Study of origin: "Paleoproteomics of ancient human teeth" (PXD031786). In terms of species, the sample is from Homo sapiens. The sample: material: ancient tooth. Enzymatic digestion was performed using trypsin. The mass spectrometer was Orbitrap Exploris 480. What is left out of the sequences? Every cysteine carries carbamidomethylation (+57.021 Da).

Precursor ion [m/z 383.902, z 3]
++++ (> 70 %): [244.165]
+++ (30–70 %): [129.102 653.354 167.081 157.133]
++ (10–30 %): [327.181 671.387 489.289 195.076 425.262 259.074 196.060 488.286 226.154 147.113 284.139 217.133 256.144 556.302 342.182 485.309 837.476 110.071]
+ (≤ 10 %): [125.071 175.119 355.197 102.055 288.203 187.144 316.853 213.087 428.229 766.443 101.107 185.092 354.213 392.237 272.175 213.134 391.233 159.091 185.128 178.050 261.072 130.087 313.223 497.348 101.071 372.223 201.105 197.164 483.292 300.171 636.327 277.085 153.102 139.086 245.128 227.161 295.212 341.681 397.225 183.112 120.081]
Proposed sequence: ALKALPMHIR [99%]
Calculated mass: 1148.6852 Da; Share of listed intensity explained: 30%; Source protein: Beta-lactoglobulin (LGB, P02754); Residues: 155-164; Protein's organism: Bos taurus; Precursor neutral mass: 1148.684 Da; Order taken from the database: A1-L2
Fragment annotation: 101.107 [K immonium], 110.071 [H immonium], 157.133 [a2], 175.119 [y1], 185.128 [b2], 213.134 [y3²⁺], 288.203 [y2], 295.212 [b3-H2O], 313.223 [b3], 327.181 [y5²⁺], 342.182 [LPM internal], 354.213 [b7-H2O²⁺], 425.262 [y3], 483.292 [y8²⁺], 497.348 [b5], 556.302 [y4], 636.327 [y5-NH3], 653.354 [y5], 766.443 [y6], 837.476 [y7]